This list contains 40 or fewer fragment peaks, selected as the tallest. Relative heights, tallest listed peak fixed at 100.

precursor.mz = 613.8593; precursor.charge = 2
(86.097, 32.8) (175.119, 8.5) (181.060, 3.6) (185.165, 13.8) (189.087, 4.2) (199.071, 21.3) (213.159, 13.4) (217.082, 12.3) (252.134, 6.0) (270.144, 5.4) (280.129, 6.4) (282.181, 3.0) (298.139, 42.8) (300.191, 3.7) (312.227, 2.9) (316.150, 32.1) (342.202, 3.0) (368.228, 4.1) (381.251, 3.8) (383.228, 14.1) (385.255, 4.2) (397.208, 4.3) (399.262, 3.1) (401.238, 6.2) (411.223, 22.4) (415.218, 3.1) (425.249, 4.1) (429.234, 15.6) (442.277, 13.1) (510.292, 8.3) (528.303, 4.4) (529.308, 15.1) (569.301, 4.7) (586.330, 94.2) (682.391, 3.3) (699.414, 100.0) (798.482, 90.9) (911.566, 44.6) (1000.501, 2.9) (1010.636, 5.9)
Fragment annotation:
* 175.119 = y(1)
* 385.255 = y(3)
* 442.277 = y(4)
* 529.308 = y(5)
* 586.330 = y(6)
* 699.414 = y(7)
* 798.482 = y(8)
* 911.566 = y(9)
* 1010.636 = y(10)
* 217.082 = b(2)
* 316.150 = b(3)
* 429.234 = b(4)
* 528.303 = b(5)
* 368.228 = y(3)-NH3
* 425.249 = y(4)-NH3
* 569.301 = y(6)-NH3
* 682.391 = y(7)-NH3
* 199.071 = b(2)-H2O
* 298.139 = b(3)-H2O
* 411.223 = b(4)-H2O
* 510.292 = b(5)-H2O
* 189.087 = a(2)
* 401.238 = a(4)
* 185.165 = int. VI-CO
* 213.159 = int. VI
* 282.181 = int. SVI-H2O
* 300.191 = int. SVI
* 312.227 = int. VIV
* 399.262 = int. SVIV
* 86.097 = immonium L/I
Candidate: ESVIVLGSGPIR - 99%
Molecular formula: C54H95N15O17 | Theoretical neutral mass: 1225.7030 Da | Precursor mass error: +0.8 ppm | Intensity explained: 92% | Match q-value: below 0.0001 | Source protein: Carbamoyl phosphate synthase large chain (carB, Q8DUP3) | Protein positions: 552-563 | Order not shown by the fragments: E1-S2, P10-I11

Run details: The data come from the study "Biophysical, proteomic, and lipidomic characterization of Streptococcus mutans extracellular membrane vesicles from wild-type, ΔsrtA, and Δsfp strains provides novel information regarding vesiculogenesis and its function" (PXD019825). Sample: Streptococcus mutans serotype C. Digest: trypsin. Data acquired on Q Exactive HF.